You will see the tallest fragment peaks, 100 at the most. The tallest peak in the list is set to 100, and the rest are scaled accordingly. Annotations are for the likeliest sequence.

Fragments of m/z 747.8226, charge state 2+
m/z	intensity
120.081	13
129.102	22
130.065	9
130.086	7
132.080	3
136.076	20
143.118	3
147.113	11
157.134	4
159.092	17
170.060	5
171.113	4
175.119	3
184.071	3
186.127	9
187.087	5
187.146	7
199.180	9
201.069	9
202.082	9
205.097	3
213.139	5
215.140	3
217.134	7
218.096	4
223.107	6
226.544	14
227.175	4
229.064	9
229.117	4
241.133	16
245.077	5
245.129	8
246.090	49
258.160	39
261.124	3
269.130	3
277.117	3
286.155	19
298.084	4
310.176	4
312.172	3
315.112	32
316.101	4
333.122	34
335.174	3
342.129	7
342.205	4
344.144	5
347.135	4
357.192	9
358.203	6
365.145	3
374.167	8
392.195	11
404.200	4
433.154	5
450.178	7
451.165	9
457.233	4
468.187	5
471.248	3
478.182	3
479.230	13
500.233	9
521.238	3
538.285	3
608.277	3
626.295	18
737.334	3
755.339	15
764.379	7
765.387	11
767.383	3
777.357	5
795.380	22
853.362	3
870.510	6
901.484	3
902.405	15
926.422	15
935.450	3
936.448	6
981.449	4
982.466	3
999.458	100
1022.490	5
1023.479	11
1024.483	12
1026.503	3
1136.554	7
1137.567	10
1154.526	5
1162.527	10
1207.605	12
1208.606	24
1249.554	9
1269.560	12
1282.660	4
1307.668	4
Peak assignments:
y9	999.458
b2	246.090
b3	333.122
b3-H2O	315.112
y1-H2O	129.102
imm Y	136.076
y6	626.295
y7	755.339
y8	902.405
imm F	120.081
y5	479.230
y1	147.113
y4	392.195
y10	1162.527
b2-NH3	229.064
y11	1249.554
y9^2	500.233
internal NS	202.082
internal PFE	374.167
internal PF	245.129
y1-NH3	130.086
internal PF-CO	217.134
y9-H2O	981.449
a2	218.096
internal NSY-H2O	347.135
internal NS-H2O	184.071
internal NSY	365.145
y2-NH3	261.124
internal PFEF	521.238
y3	335.174
y7-H2O	737.334
internal FE	277.117
Suggested sequence: MNSYPFEFSGGMK (0.99)
Modified residues: none
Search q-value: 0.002
Protein: Oligopeptide/dipeptide ABC transporter, ATP-binding protein (Ferpe_1835, H9UEE3)
Position in protein: 152-164
Species: Fervidobacterium pennivorans
Stretches of unproven order: M1-N2, G11-M12
Another precursor seems to contribute: WVALSGNPEDIYK, 2+, precursor 746.38. Ions: b2 286.155, y2 310.176, b3 357.192, y4 538.285, y6 764.379, y8 935.450

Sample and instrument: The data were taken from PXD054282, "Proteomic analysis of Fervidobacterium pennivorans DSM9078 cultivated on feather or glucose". Sample species: Fervidobacterium pennivorans DSM 9078. Protein digestion was performed with trypsin. Run on Orbitrap Exploris 480.